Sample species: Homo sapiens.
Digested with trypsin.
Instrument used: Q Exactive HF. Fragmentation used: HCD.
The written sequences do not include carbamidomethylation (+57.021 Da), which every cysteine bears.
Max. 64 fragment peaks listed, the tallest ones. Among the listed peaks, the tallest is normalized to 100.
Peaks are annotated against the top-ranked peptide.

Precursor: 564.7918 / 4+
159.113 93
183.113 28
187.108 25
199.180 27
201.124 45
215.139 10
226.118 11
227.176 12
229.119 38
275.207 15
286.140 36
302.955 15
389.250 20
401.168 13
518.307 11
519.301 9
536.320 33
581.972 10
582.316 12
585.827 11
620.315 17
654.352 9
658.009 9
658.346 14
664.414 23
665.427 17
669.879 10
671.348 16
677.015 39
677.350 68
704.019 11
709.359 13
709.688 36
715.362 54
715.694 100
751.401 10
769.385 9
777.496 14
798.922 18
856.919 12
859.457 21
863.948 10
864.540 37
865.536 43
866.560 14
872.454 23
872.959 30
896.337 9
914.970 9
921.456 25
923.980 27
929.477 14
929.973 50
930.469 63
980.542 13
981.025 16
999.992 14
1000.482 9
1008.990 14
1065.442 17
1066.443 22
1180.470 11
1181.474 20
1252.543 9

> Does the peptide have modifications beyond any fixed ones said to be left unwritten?
No, nothing to report.

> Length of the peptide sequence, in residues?
19 residues long.

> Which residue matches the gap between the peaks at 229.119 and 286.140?
The residue mass of glycine (G) is 57.021, which matches the gap of 57.021.

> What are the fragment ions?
{"275.207": "y_2", "389.250": "y_3", "536.320": "y_4", "664.414": "y_5", "777.496": "y_6", "864.540": "y_7", "929.477": "y_15++", "229.119": "b_2", "286.140": "b_3", "704.019": "b_18+++", "518.307": "y_4-H2O", "201.124": "a_2"}

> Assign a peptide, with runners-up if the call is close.
IDGLDFCRDSNVSLKFNKK
Match probability: 99%

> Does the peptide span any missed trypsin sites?
Total missed: 3 (after R8, K15 and K18).

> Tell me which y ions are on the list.
y2, y3, y4, y5, y6, y7 and y15.